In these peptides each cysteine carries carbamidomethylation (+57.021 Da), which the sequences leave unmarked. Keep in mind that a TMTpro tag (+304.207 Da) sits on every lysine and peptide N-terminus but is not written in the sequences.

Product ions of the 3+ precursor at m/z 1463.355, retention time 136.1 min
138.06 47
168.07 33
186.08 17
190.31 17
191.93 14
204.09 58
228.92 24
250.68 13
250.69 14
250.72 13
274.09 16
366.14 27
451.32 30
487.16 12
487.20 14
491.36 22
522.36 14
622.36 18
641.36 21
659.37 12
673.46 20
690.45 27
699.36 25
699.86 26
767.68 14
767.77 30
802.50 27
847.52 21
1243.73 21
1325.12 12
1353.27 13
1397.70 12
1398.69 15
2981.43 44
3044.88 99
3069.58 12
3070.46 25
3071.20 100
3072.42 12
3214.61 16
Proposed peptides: unknown

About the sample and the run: This sample is of Mus musculus origin. The sample: material: whole brain; time: postnatal day 21; extract: phosphopeptide immunoaffinity enrichment. The digesting enzyme was trypsin. Recorded with HCD fragmentation (instrument: Orbitrap Fusion).